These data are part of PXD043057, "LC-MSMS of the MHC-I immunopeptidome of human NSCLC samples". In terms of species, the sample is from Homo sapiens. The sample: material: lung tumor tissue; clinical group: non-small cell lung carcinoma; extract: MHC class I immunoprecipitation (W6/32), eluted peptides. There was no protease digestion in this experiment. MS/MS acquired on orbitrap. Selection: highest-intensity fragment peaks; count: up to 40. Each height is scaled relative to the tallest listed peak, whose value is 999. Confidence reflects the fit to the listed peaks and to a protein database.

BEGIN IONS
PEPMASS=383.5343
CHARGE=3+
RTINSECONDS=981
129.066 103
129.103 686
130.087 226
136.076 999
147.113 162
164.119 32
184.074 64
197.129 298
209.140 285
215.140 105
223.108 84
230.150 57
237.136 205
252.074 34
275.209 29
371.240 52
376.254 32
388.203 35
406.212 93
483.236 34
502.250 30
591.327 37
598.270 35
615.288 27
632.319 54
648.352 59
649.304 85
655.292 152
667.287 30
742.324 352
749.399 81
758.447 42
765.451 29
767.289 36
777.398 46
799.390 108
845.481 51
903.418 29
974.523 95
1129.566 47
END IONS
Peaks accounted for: y1-18 (129.103), y1-17 (130.087), Y immonium (136.076), y1 (147.113), a2 (209.140), b2 (237.136), y4-18 (388.203), y4 (406.212), b4-18 (483.236), y6 (591.327), b6 (615.288), y7 (648.352), y8 (749.399), b9 (903.418)
Hits:
- HVYTGGKGCVK | 0.99
Calculated monoisotopic mass: 1147.5808 Da
Error: +0.2 ppm
Explained intensity: 59%
Precursor neutral mass: 1147.581 Da